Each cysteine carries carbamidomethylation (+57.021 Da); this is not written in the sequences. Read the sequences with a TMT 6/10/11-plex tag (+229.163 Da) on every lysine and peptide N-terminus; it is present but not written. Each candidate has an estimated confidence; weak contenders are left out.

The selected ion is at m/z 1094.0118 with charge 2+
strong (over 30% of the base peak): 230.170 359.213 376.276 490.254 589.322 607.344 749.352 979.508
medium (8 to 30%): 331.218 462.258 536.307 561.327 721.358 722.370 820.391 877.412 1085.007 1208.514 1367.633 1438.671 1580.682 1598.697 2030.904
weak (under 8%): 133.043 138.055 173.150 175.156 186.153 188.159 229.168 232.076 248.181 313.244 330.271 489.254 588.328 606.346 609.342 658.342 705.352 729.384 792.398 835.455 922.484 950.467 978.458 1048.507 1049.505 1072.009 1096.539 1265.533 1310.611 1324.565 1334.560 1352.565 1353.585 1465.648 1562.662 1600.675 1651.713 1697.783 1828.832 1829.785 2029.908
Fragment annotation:
m/z 376.276: y(1)
m/z 536.307: y(2)
m/z 607.344: y(3)
m/z 722.370: y(4)
m/z 835.455: y(5)
m/z 922.484: y(6)
m/z 979.508: y(7)
m/z 1310.611: y(10)
m/z 1367.633: y(11)
m/z 1438.671: y(12)
m/z 1598.697: y(13)
m/z 1697.783: y(14)
m/z 359.213: b(1)
m/z 490.254: b(2)
m/z 589.322: b(3)
m/z 749.352: b(4)
m/z 820.391: b(5)
m/z 877.412: b(6)
m/z 978.458: b(7)
m/z 1208.514: b(9)
m/z 1265.533: b(10)
m/z 1352.565: b(11)
m/z 1465.648: b(12)
m/z 1580.682: b(13)
m/z 1651.713: b(14)
m/z 1334.560: b(11)-H2O
m/z 1562.662: b(13)-H2O
m/z 331.218: a(1)
m/z 462.258: a(2)
m/z 561.327: a(3)
m/z 721.358: a(4)
m/z 792.398: a(5)
m/z 950.467: a(7)
m/z 1324.565: a(11)
m/z 1085.007: prec-H2O++
m/z 232.076: CA internal
m/z 133.043: C(cam) immonium
m/z 230.170: intact tag
Match: EMVCAGTDDGSIDACK (prob. 99%)
Mods: only the fixed ones; Precursor error: +1.4 ppm; Share of listed intensity explained: 88%; Cleavages seen: 14 of 15; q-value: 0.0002; Protein match: Complement factor I (CFI, A0A8I3Q318); Precursor neutral mass: 2186.009 Da; Order not fixed by the main ion series: none

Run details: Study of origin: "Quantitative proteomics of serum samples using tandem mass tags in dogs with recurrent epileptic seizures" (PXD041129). The sample derives from Canis lupus. Experimental condition: material: serum. Protein digestion was performed with trypsin. Instrument = Q Exactive.